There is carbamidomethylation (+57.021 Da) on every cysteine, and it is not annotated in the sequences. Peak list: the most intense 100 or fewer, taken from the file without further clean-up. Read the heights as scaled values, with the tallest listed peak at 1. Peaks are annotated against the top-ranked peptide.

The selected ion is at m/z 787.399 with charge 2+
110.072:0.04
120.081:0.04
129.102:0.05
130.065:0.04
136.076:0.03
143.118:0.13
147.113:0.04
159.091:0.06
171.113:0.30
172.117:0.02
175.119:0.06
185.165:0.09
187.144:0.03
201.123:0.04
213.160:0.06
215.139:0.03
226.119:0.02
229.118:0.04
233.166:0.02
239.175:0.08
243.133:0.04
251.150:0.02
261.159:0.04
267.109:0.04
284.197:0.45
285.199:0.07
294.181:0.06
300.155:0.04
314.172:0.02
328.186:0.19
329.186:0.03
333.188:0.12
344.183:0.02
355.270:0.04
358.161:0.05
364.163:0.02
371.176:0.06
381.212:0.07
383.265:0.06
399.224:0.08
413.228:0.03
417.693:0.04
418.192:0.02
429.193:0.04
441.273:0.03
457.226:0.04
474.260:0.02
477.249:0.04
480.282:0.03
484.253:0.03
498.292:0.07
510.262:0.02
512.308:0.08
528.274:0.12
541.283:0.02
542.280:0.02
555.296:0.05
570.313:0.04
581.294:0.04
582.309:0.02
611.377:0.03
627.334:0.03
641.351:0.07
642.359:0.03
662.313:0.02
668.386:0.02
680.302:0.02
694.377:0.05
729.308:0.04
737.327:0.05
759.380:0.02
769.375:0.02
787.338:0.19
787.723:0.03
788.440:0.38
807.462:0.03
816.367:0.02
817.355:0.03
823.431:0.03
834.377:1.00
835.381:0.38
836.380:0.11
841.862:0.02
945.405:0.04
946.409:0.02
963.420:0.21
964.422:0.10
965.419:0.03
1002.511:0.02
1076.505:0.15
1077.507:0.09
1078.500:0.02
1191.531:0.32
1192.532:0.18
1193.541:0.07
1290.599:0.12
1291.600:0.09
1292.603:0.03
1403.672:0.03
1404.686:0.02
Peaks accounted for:
175.119	y1
333.188	y3
680.302	y6
737.327	y7
834.377	y8
417.693	y8^2+
963.420	y9
1076.505	y10
1191.531	y11
1290.599	y12
1403.672	y13
171.113	b2
284.197	b3
383.265	b4
498.292	b5
611.377	b6
816.367	y8-18
817.355	y8-17
945.405	y9-18
480.282	b5-18
143.118	a2
355.270	a4
185.165	int VL-28
201.123	int DL-28
213.160	int VL
215.139	int LE-28
229.118	int DL
243.133	int LE
328.186	int LVD
358.161	int DLE
441.273	int LVDL
457.226	int VDLE
172.117	b2 13C
285.199	b3 13C
418.192	y8^2+ 13C
835.381	y8 13C
836.380	y8 13C2
946.409	y9-18 13C
964.422	y9 13C
965.419	y9 13C2
1077.507	y10 13C
1192.532	y11 13C
1193.541	y11 13C2
1291.600	y12 13C
1292.603	y12 13C2
1404.686	y13 13C
Best match: AVLVDLEPGTMDSAR
P(correct): 99%
Modified residues: none | Elemental formula: C66H112N18O24S | Observed mass: 1572.783 Da

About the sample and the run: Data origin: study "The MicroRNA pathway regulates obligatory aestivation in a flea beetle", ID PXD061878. Sample source (organism): Psylliodes chrysocephalus. Recorded for this sample: material: whole body, adult females (pool of 4). The protease here was trypsin. Acquired on Q Exactive with HCD.